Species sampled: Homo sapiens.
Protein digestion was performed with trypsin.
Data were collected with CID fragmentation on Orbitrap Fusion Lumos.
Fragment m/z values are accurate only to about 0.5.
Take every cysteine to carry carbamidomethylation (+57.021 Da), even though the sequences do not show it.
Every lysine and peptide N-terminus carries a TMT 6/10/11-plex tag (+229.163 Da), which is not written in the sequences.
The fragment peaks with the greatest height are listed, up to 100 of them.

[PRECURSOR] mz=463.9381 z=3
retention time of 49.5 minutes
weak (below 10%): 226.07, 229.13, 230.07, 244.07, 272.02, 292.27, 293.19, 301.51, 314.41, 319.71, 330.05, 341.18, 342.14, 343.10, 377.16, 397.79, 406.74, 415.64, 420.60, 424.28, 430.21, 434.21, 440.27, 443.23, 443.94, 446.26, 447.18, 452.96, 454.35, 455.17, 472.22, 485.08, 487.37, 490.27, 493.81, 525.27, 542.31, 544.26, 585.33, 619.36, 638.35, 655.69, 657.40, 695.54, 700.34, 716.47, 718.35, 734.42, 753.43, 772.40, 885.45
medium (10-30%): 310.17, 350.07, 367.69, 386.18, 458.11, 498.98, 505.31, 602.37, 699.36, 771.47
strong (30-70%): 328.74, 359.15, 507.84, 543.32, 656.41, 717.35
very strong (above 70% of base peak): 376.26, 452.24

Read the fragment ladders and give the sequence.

Precursor at m/z 463.9381 and 3+, hence neutral mass 1388.792 Da.

y series, read from the C-terminus, beginning at water plus a proton (19.018):
y1 376.26: +357.24 = K(+229.16)
y2 505.31: +129.05 = E
y3 619.36: +114.05 = N
y4 734.42: +115.06 = D
MH+ minus the last y ion: 655.38 = an unread stretch

b ladder from the N-terminus, baseline proton = 1.007:
b2 430.21: +429.20 = a gap, perhaps A + E, or L/I + S, or T + V, after taking off the terminal +229.16
b3 543.32: +113.11 = L/I
b4 656.41: +113.09 = L/I
b5 771.47: +115.06 = D
b6 885.45: +113.98 = N
MH+ - H2O - last b ion: 486.34 = a gap, perhaps E + K(+229.16)

These singly charged ions give only part of the sequence: [gap 429.20]LLDNEK. L = Leu or Ile.

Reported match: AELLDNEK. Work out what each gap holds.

[TMT6plex]-AE weighs 429.243, for the gap of 429.20.
Calculated mass 1388.792 Da; observed 1388.792 Da.

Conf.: almost certain, 99%
Assignments:
- y1, 376.26
- y2, 505.31
- y3, 619.36
- y3^2+, 310.17
- y4, 734.42
- y4^2+, 367.69
- y5^2+, 424.28
- b2, 430.21
- b3, 543.32
- b4, 656.41
- b4^2+, 328.74
- b5, 771.47
- b5^2+, 386.18
- b6, 885.45
- b6^2+, 443.23
- b7^2+, 507.84
- y3-NH3, 602.37
- b3-H2O, 525.27
- b7-H2O^2+, 498.98
- prec-H2O^3+, 458.11
- y1 isotope, 377.16
- b3 isotope, 544.26
- b4 isotope, 657.40
- b5 isotope, 772.40